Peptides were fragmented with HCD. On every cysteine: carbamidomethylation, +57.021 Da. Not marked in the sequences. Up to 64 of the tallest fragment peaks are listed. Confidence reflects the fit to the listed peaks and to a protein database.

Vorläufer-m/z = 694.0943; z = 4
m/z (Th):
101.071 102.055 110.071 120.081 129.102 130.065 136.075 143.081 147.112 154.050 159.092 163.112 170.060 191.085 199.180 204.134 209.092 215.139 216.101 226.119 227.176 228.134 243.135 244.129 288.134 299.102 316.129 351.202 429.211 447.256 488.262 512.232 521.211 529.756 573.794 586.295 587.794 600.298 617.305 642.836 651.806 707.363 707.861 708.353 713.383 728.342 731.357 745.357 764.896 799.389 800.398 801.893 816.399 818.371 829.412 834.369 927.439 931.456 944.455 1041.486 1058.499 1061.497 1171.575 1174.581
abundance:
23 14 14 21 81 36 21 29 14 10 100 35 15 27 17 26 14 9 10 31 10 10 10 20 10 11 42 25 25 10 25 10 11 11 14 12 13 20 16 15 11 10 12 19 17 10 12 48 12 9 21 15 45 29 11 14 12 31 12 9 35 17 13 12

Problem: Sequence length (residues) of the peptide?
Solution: Residue count: 24.

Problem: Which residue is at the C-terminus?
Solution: K = lysine.

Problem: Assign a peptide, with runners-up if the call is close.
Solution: ARSM[+15.9949]GGKEDLIWELLNQAQEHFGK (confidence 0.90)

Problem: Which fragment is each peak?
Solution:
147.11 y1
204.13 y2
351.20 y3
488.26 y4
617.31 y5
745.36 y6
816.40 y7
944.46 y8
1058.50 y9
529.76 y9²⁺
1171.58 y10
586.30 y10²⁺
642.84 y11²⁺
707.36 y12²⁺
800.40 y13²⁺
1061.50 b10
1174.58 b11
587.79 b11²⁺
801.89 b14²⁺
129.10 y1-H2O
728.34 y6-NH3
927.44 y8-NH3
1041.49 y9-NH3
199.18 int. LI-CO
215.14 int. EL-CO
227.18 int. LI
228.13 int. LN
243.14 int. EL
288.13 int. WE-CO
316.13 int. WE
429.21 int. IWE
101.07 immonium Q
102.06 immonium E
110.07 immonium H
120.08 immonium F
159.09 immonium W
707.86 y12²⁺ 13C

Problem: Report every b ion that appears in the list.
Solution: b10, b11 and b14.

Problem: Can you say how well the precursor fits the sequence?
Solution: Referenced to the computed m/z of 694.0986, the error is -6.2 ppm.